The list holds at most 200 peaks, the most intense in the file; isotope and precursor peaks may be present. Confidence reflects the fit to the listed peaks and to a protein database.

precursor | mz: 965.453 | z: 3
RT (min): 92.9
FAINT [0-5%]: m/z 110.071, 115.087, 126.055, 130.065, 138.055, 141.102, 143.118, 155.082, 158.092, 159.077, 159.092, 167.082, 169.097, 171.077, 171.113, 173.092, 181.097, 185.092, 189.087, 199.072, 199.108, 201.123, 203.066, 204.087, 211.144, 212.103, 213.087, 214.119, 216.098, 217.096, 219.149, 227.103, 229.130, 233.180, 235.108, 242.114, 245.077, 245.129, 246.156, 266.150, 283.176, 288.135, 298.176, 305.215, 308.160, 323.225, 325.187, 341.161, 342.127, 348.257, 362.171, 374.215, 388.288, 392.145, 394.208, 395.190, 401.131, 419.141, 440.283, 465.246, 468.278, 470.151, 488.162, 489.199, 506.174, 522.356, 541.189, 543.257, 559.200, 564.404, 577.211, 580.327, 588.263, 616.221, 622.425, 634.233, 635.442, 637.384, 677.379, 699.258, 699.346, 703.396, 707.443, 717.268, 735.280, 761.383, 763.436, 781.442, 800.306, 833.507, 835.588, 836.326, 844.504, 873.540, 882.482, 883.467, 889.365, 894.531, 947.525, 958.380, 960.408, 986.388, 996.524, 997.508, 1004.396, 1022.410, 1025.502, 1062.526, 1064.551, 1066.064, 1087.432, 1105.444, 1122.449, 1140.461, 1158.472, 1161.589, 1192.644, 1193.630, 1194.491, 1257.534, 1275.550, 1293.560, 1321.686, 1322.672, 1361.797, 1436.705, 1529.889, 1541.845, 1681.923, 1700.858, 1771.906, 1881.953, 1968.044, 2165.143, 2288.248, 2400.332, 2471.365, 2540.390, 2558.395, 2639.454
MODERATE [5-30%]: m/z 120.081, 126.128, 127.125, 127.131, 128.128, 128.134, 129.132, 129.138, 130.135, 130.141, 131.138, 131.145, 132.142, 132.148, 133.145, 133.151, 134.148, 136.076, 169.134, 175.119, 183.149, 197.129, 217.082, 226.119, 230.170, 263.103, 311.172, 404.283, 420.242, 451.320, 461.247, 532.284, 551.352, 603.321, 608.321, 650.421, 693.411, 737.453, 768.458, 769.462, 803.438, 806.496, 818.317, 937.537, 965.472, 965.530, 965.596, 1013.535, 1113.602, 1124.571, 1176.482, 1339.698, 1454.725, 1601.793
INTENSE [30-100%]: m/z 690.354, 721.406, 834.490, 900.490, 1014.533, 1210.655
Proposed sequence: SESDSAGTTWTAVFDEPVNPLSAASGAAR
Match confidence: 99%
PTMs: none; Monoisotopic mass: 2893.3366 Da; Bond coverage: 25 of 28; Protein's organism: Rattus norvegicus; Residues whose order the peaks leave open: S1-E2, S3-D4, G26-A27
Ions assigned: y(10) 900.49; y(13) 1210.66; y(11) 1014.53; y(8) 690.35; reporter 128.13; reporter 129.14; reporter 131.15; reporter 126.13; reporter 130.14; reporter 129.13; reporter 127.13; reporter 133.15; reporter 128.13; reporter 127.13; reporter 130.14; y(7) 603.32; PVN internal 311.17; reporter 134.15; reporter 132.14; F immonium 120.08; reporter 132.15; PV-28 internal 169.13; reporter 133.15; reporter 131.14; y(9) 803.44; y(6) 532.28; y(12) 1113.60; y(15) 1454.73; y(16) 1601.79; y(5) 461.25; y(14) 1339.70; PV internal 197.13; b(2) 217.08; PL-28 internal 183.15; y(1) 175.12; FD internal 263.10; b(12)-18 1176.48; b(9)-18 818.32; y(4) 374.22; a(2) 189.09; FDE internal 392.15; DE internal 245.08; W immonium 159.09; NPL internal 325.19; b(11)-18 1105.44; y(13)-17 1193.63; PL internal 211.14; b(10)-18 1004.40; DEP internal 342.13; y(11)-17 997.51; b(13)-18 1275.55; b(8)-18 717.27; b(12) 1194.49; b(8) 735.28; y(17) 1700.86; VFD internal 362.17; y(10)-18 882.48; y(10)-17 883.47; EP internal 227.10; NP internal 212.10; TA internal 173.09; b(6)-18 559.20; y(14)-17 1322.67; b(9) 836.33; AV-28 internal 143.12; TW internal 288.14; PLS internal 298.18; y(14)-18 1321.69; b(13) 1293.56; FD-28 internal 235.11; y(2) 246.16; b(6) 577.21; b(4) 419.14; y(11)-18 996.52; AV internal 171.11; b(4)-18 401.13; FDEP internal 489.20; y(1)-17 158.09; VN internal 214.12; y(18) 1771.91; y(15)-18 1436.71; SA internal 159.08; b(5)-18 488.16; b(5) 506.17; LS internal 201.12; b(10) 1022.41; b(7)-18 616.22; b(7) 634.23; b(2)-18 199.07; EP-28 internal 199.11; y(13)-18 1192.64; TA-18 internal 155.08; SD internal 203.07; y(2)-17 229.13; SAG internal 216.10

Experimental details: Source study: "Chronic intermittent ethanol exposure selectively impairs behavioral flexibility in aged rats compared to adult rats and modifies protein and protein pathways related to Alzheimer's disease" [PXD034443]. Sample source (organism): Rattus norvegicus. Recorded for this sample: material: hippocampus; time: young adult (8 weeks old at start); tmt mix: ethanol gavage and water gavage rats; fraction: 14. Protein digestion was performed with trypsin. The mass spectrometer was Q Exactive HF.